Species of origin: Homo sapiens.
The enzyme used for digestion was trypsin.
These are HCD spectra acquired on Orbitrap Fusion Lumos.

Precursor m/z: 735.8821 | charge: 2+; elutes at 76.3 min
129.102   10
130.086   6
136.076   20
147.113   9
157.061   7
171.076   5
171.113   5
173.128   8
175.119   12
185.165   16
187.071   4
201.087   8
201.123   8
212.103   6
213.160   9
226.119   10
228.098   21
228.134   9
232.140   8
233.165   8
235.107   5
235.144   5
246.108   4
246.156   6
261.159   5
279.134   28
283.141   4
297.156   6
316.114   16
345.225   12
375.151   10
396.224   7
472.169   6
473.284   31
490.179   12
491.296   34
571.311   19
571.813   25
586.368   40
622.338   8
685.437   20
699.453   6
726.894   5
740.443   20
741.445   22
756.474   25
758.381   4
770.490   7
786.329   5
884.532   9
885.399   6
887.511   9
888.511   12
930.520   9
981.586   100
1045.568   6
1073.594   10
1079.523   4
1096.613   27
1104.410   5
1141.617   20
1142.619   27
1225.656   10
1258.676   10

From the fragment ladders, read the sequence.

Charge 2+ and m/z 735.8821 put the neutral mass of the precursor at 1469.750 Da.

The y-ion series, read from the C-terminus, with a start of 19.018 (water plus a proton):
y1 175.119: +156.101 = R
y2 232.140: +57.021 = G
y3 345.225: +113.085 = L/I
y? 473.284: +128.059 = maybe Q, or A + G; order not shown
y? 586.368: +113.084 = L/I
y? 685.437: +99.069 = V
y? 756.474: +71.037 = A
y? 884.532: +128.058 = Q
y? 981.586: +97.054 = P
y? 1096.613: +115.027 = D
y? 1225.656: +129.043 = a mass that would fit E
MH+ - last y ion: 245.10 = maybe M + N; order not shown

b ions read from the N-terminal end; the starting point is a proton (1.007):
b? 246.108: +245.101 = maybe M + N; order not shown
b? 375.151: +129.043 = a mass that would fit E
b? 490.179: +115.028 = D
b? 786.329: +296.150 = residues left unassigned
b? 885.399: +99.070 = V

That gives {245.101}{129.043}DPQAVL{128.059}LGR; these steps do not settle the rest. L is written for L/I.

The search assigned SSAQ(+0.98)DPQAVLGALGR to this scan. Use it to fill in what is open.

- SSA: calculated 245.101, observed 245.101
- Q(+0.98): calculated 129.043, observed 129.043
- GA: calculated 128.059, observed 128.059
Peptide mass: 1469.747 Da (calculated).

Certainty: very strong, 99%
Peak labels:
y10	981.59
y6	586.37
y10^2	491.30
y5	473.28
y11	1096.61
y8	756.47
b3-H2O	228.10
y7	685.44
AQ(+0.98)D internal	316.11
VL-CO internal	185.17
y1	175.12
y3	345.23
b5	490.18
y12	1225.66
b4	375.15
PQ internal	226.12
y9	884.53
VL internal	213.16
AQ(+0.98) internal	201.09
y2	232.14
PQAV internal	396.22
b2-H2O	157.06
PQA internal	297.16
b9	885.40
b5-H2O	472.17
b8	786.33
AV internal	171.11
b3	246.11